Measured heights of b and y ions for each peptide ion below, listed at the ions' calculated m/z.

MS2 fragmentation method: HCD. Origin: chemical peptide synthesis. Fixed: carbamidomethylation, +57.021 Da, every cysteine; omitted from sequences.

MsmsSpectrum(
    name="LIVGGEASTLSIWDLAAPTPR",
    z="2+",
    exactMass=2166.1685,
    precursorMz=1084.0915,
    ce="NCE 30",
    peaks=[(175.119, 46, "y1+"), (227.175, 765, "b2+"), (272.172, 176, "y2+"), (326.244, 107, "b3+"), (373.219, 48, "y3+"), (383.265, 55, "b4+"), (440.287, 47, "b5+"), (470.272, 946, "y4+"), (541.309, 846, "y5+"), (569.329, 140, "b6+"), (612.346, 405, "y6+"), (640.366, 141, "b7+"), (725.430, 402, "y7+"), (727.398, 52, "b8+"), (828.446, 65, "b9+"), (840.457, 331, "y8+"), (1026.537, 833, "y9+"), (1027.549, 524, "y20++"), (1028.562, 103, "b11+"), (1139.621, 311, "y10+"), (1226.653, 999, "y11+"), (1339.737, 390, "y12+"), (1440.785, 353, "y13+"), (1442.753, 104, "b14+"), (1527.817, 508, "y14+"), (1598.854, 341, "y15+"), (1727.896, 44, "y16+"), (1784.918, 81, "y17+"), (1841.939, 133, "y18+"), (1941.008, 38, "y19+")]
)

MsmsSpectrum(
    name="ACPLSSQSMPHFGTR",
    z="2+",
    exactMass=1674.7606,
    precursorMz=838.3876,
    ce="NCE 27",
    peaks=[(175.119, 23, "y1+"), (232.075, 115, "b2+"), (333.188, 79, "y3+"), (442.212, 30, "b4+"), (480.257, 25, "y4+"), (714.368, 392, "y6+"), (722.854, 999, "y13++"), (831.367, 30, "b8+"), (845.409, 26, "y7+"), (932.441, 98, "y8+"), (962.407, 35, "b9+"), (1060.499, 30, "y9+"), (1147.531, 67, "y10+"), (1234.563, 180, "y11+"), (1343.587, 34, "b12+"), (1444.700, 142, "y13+")]
)

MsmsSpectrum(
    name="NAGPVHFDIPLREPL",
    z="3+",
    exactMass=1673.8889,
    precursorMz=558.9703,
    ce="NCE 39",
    peaks=[(132.102, 38, "y1+"), (186.087, 193, "b2+"), (229.155, 130, "y2+"), (243.109, 14, "b3+"), (358.197, 6, "y3+"), (362.721, 208, "y6++"), (439.230, 6, "b5+"), (514.298, 121, "y4+"), (576.289, 18, "b6+"), (618.840, 118, "y10++"), (627.382, 221, "y5+"), (716.901, 10, "y12++"), (723.357, 7, "b7+"), (724.435, 999, "y6+"), (745.412, 34, "y13++"), (780.930, 7, "y14++"), (837.519, 323, "y7+"), (838.384, 27, "b8+"), (951.468, 7, "b9+"), (952.546, 215, "y8+"), (1099.615, 265, "y9+"), (1236.674, 94, "y10+"), (1335.742, 21, "y11+")]
)

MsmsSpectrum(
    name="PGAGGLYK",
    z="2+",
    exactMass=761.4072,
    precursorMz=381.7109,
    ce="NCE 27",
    peaks=[(147.113, 216, "y1+"), (155.081, 165, "b2+"), (226.119, 76, "b3+"), (283.140, 26, "b4+"), (310.176, 196, "y2+"), (340.162, 66, "b5+"), (423.260, 19, "y3+"), (453.246, 179, "b6+"), (480.282, 27, "y4+"), (537.303, 117, "y5+"), (608.340, 244, "y6+"), (616.309, 41, "b7+"), (665.362, 999, "y7+")]
)

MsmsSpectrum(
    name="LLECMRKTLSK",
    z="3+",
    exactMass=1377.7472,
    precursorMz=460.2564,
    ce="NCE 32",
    peaks=[(147.113, 238, "y1+"), (227.175, 134, "b2+"), (234.145, 374, "y2+"), (347.229, 60, "y3+"), (448.277, 36, "y4+"), (512.276, 257, "y8++"), (516.770, 21, "b8++"), (576.372, 27, "y5+"), (576.797, 989, "y9++"), (633.339, 999, "y10++"), (863.513, 28, "y7+"), (1023.544, 65, "y8+"), (1032.533, 66, "b8+")]
)

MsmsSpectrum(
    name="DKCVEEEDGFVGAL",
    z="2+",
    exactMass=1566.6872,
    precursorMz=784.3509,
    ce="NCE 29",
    peaks=[(132.102, 999, "y1+"), (203.139, 668, "y2+"), (244.129, 138, "b2+"), (260.160, 438, "y3+"), (359.229, 354, "y4+"), (404.160, 151, "b3+"), (503.228, 308, "b4+"), (506.297, 26, "y5+"), (531.706, 117, "b9++"), (605.240, 163, "b10++"), (632.271, 315, "b5+"), (654.774, 49, "b11++"), (683.285, 141, "b12++"), (761.313, 213, "b6+"), (807.388, 22, "y8+"), (890.356, 161, "b7+"), (1005.383, 143, "b8+"), (1062.404, 452, "b9+"), (1209.473, 778, "b10+"), (1308.541, 238, "b11+"), (1365.563, 101, "b12+")]
)

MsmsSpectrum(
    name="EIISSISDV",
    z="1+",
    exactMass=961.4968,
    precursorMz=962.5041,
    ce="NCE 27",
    peaks=[(243.134, 999, "b2+"), (320.145, 632, "y3+"), (356.218, 996, "b3+"), (433.229, 195, "y4+"), (443.250, 773, "b4+"), (520.261, 306, "y5+"), (530.282, 917, "b5+"), (607.293, 419, "y6+"), (643.366, 483, "b6+"), (720.377, 412, "y7+"), (730.398, 438, "b7+"), (845.425, 349, "b8+")]
)